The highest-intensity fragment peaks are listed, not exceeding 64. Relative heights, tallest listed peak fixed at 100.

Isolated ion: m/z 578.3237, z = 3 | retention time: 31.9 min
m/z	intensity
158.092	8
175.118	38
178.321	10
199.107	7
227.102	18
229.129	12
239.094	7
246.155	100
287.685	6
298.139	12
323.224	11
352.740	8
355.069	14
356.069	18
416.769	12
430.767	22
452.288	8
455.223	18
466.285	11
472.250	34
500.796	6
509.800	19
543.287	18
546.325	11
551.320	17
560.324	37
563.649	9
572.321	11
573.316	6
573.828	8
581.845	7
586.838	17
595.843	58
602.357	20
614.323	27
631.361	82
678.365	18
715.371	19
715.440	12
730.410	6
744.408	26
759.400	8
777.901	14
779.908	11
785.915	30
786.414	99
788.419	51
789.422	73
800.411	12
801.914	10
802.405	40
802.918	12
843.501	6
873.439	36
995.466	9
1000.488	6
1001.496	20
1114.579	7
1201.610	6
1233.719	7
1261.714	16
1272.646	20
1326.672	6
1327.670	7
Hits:
- [TMTpro]-RASLQASTAAPEAR (confidence 0.99)
Modifications: a TMTpro tag on the N-terminus
Chemical formula: C66[13C]7H126N22[15N]2O24
Error: -3.4 ppm
Intensity explained: 61%
Cleavages seen: 12 of 13
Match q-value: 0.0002
Order not shown by the fragments: P11-E12
Explained peaks:
y1: 175.118
y2: 246.155
y4: 472.250
y5: 543.287
y6: 614.323
y7: 715.371
y8: 802.405
y9: 873.439
y10: 1001.496
y11: 1114.579
y12: 1201.610
y13: 1272.646
b5++: 430.767
b6++: 466.285
b7++: 509.800
b8++: 560.324
b9++: 595.843
b10: 1261.714
b10++: 631.361
b12++: 744.408
y1-NH3: 158.092
y2-NH3: 229.129
y4-NH3: 455.223
b3-NH3: 602.357
b4-NH3: 715.440
b5-NH3: 843.501
b7-H2O++: 500.796
b8-H2O++: 551.320
b9-H2O++: 586.838
a10: 1233.719
precursor-H2O+++: 572.321
internal PE-CO: 199.107
internal PE: 227.102
internal APE: 298.139

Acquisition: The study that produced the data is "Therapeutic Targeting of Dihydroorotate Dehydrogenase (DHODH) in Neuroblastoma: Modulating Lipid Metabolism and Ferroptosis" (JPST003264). This one is from Homo sapiens. Sample details: strain: SK-N-BE(2)C; material: cells; medium: DMEM with 10% fetal bovine serum; mixed conditions: Regorafenib vs DMSO vehicle, DHODH shRNA knockdown vs LacZ control; fraction: fraction 7. Enzyme: trypsin. Instrument: Orbitrap Fusion Lumos, HCD.